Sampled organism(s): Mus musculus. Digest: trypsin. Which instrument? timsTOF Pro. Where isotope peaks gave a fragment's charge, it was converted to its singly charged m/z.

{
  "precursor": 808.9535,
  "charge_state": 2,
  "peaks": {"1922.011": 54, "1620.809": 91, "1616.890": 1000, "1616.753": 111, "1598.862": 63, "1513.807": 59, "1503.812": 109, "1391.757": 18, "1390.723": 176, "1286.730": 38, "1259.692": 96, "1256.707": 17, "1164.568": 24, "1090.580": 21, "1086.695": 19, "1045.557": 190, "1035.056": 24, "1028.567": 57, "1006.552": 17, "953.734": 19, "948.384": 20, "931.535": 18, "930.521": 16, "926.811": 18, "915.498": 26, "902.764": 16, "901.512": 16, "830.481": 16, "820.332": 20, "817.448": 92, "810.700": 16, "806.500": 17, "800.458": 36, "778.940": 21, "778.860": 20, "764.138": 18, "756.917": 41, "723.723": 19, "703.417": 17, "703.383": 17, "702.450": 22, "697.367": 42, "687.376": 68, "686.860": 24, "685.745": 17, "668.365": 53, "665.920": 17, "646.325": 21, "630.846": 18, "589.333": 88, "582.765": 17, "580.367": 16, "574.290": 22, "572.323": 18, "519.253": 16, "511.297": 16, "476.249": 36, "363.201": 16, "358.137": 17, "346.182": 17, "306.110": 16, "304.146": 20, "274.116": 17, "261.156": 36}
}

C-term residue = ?
K, lysine.

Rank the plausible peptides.
ILMK[+86.0368]DIDILNSAGK
ID confidence: fairly confident

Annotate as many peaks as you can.
476.25 -> y5; 574.29 -> internal-LMK[+86.0368]D; 589.33 -> y6; 686.86 -> y12-H2O 2+; 687.38 -> b5; 800.46 -> b6; 817.45 -> y8; 915.50 -> b7; 930.52 -> y9; 1028.57 -> b8; 1045.56 -> y10; 1259.69 -> y11; 1390.72 -> y12; 1503.81 -> y13; 1616.89 -> prec